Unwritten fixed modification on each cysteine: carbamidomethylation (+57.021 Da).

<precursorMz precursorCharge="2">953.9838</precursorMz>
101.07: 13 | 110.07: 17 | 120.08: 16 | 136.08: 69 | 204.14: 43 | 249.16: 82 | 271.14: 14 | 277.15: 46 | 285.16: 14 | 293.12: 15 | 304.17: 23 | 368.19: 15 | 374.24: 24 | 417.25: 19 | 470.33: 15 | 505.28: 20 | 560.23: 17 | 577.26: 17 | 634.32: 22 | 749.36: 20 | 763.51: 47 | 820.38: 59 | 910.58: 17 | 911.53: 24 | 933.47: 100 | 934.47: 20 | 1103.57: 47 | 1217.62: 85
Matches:
1. LYENGINGILADEMGLGK	secure
Measured neutral mass: 1905.953 Da | Order not shown by the fragments: L1-Y2, E3-G5, G8-I9, G15-L16, G17-K18
Peak labels: 933.47 (y9), 1217.62 (y12), 249.16 (a2), 136.08 (Y immonium), 820.38 (y8), 1103.57 (y11), 277.15 (b2), 204.14 (y2), 374.24 (y4), 634.32 (y6), 505.28 (y5), 749.36 (y7), 560.23 (b5-17), 577.26 (b5), 293.12 (int YE), 285.16 (int NGI)

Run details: The digest was prepared with trypsin. Instrument used: Q Exactive.